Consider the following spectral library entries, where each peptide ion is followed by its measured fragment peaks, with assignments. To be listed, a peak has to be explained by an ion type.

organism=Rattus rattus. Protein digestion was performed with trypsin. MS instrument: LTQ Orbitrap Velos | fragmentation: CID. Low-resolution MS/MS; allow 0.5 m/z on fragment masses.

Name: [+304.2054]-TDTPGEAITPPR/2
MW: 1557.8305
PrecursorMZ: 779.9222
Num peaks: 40
352.30 7 y3-NH3
369.30 16 y3
370.40 2 y3 isotope
406.34 7 b1
470.34 9 y4
471.33 2 y4 isotope
503.29 19 b2-H2O
504.30 3 b2-H2O isotope
521.28 78 b2
522.26 9 b2 isotope
583.44 4 y5
594.42 2 a3
604.37 9 b3-H2O
622.40 18 b3
623.46 3 b3 isotope
654.45 21 y6
655.55 8 y6 isotope
840.57 7 y8
841.53 2 y8 isotope
877.52 2 a6
887.46 4 b6-H2O
905.55 12 b6
906.62 3 b6 isotope
937.61 58 y9
938.60 20 y9 isotope
976.55 8 b7
1020.70 4 y10-H2O
1021.74 3 y10-H2O isotope
1038.64 100 y10
1039.64 39 y10 isotope
1089.67 8 b8
1090.57 4 b8 isotope
1135.63 3 y11-H2O
1136.72 2 y11-H2O isotope
1153.60 18 y11
1154.62 13 y11 isotope
1172.72 8 b9-H2O
1173.72 4 b9-H2O isotope
1190.68 9 b9
1191.64 4 b9 isotope
Reliability: 99%